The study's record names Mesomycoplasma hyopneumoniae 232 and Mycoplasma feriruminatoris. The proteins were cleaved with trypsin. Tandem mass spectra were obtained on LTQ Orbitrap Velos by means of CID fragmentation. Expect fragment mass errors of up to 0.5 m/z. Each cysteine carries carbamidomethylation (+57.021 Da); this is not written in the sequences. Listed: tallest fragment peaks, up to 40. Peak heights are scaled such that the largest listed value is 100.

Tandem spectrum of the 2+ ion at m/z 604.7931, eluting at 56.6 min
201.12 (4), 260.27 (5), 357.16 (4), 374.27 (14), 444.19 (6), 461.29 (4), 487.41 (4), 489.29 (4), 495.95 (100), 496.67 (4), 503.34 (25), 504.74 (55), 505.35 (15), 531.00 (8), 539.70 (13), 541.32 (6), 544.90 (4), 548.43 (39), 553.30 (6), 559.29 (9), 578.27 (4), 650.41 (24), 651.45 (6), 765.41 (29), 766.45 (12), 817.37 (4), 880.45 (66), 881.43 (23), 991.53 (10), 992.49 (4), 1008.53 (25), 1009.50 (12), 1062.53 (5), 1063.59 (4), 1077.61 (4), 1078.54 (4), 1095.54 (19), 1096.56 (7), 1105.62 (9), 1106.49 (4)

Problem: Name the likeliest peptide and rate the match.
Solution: LSQDDFENIK
Match confidence: secure

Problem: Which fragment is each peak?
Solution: 260.27 (y2), 374.27 (y3), 503.34 (y4), 650.41 (y5), 765.41 (y6), 880.45 (y7), 1008.53 (y8), 504.74 (y8++), 1095.54 (y9), 548.43 (y9++), 201.12 (b2), 444.19 (b4), 559.29 (b5), 1062.53 (b9), 991.53 (y8-NH3), 495.95 (y8-H2O++), 1077.61 (y9-H2O), 541.32 (b5-H2O), 817.37 (b7-H2O), 651.45 (y5 13C), 766.45 (y6 13C), 881.43 (y7 13C), 992.49 (y8-NH3 13C), 1009.50 (y8 13C), 1063.59 (b9 13C), 1096.56 (y9 13C)